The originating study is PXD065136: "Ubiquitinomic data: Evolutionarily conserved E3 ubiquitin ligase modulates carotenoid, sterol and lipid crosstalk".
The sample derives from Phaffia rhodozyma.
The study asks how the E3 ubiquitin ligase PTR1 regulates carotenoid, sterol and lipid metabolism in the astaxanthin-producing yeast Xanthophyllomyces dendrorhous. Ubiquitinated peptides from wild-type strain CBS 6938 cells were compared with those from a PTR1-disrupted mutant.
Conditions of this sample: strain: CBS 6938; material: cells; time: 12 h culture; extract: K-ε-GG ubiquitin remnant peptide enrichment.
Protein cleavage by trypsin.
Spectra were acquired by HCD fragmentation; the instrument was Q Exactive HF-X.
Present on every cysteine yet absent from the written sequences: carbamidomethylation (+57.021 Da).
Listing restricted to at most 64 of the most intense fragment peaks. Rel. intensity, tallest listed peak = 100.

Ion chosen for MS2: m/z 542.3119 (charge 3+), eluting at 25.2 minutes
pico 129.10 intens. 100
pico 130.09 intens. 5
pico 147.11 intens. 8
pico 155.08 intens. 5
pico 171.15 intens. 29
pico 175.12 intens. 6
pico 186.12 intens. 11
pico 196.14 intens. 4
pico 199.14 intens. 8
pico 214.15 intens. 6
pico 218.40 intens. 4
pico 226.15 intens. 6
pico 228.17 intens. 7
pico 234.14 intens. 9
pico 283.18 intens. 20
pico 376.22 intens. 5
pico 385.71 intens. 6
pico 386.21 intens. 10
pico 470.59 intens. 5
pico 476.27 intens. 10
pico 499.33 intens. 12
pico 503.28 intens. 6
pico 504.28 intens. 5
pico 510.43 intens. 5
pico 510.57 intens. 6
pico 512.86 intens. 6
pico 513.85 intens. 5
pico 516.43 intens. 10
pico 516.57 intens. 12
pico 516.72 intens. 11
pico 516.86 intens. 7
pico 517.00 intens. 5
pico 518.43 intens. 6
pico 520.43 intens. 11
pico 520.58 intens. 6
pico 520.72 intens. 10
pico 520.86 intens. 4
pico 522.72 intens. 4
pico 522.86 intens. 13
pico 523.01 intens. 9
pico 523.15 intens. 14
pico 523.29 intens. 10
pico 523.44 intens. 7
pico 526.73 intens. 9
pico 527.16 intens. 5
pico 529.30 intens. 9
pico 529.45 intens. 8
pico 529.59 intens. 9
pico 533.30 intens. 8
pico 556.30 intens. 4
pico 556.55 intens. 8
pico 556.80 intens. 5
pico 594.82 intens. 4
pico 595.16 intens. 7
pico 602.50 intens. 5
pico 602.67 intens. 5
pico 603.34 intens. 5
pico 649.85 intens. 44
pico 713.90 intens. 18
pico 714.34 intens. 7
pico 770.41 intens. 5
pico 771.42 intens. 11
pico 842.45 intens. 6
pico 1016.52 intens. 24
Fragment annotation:
m/z 147.11: y1 +K
m/z 234.14: y2 +S
m/z 376.22: y4 +AA
m/z 504.28: y5 +Q
m/z 603.34: y6 +V
m/z 1016.52: y10
m/z 649.85: y13++ +PGK
m/z 713.90: y14++ +K
m/z 476.27: y14+++
m/z 199.14: b2 +VV
m/z 129.10: y1-H2O
m/z 130.09: y1-NH3
m/z 503.28: b10-NH3++
m/z 171.15: a2
m/z 283.18: internal KPG
Ranking: {"VVKPGKPANMVQAASK": 0.99}
Elemental formula: C71H125N21O20S
Calculated mass: 1623.9130 Da
Error: +0.5 ppm
Bond coverage: 8 of 15
Species: Phaffia rhodozyma